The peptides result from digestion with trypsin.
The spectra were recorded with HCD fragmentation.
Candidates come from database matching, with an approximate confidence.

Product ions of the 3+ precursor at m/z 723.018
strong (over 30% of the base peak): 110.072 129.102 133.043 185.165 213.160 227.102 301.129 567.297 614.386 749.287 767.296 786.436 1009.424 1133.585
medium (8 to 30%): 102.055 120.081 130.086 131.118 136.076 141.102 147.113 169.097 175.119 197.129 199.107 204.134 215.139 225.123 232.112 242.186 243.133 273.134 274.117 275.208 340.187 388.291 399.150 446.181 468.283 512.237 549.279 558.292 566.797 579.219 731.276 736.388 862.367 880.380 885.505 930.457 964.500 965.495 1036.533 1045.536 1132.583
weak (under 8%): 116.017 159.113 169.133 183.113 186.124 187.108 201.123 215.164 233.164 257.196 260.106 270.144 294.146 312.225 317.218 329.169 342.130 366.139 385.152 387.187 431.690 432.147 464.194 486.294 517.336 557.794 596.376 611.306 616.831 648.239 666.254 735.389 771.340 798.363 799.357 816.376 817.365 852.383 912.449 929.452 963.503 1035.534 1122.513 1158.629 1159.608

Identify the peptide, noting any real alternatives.
HYYDSTIELC[Carbamidomethyl]VGDPEIKK
Confidence in the match: 0.99

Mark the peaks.
147.11  y1
275.21  y2
388.29  y3
517.34  y4
614.39  y5
786.44  y7
885.51  y8
1045.54  y9
1158.63  y10
301.13  b2
464.19  b3
579.22  b4
666.25  b5
767.30  b6
880.38  b7
1009.42  b8
1122.51  b9
129.10  y1-H2O
130.09  y1-NH3
257.20  y2-H2O
596.38  y5-H2O
446.18  b3-H2O
648.24  b5-H2O
749.29  b6-H2O
862.37  b7-H2O
431.69  b7-H2O++
273.13  a2
852.38  a7
340.19  internal PEI
342.13  internal DPE
399.15  internal GDPE
468.28  internal PEIK
102.06  Imm-E
110.07  Imm-H
133.04  Imm-C(cam)
136.08  Imm-Y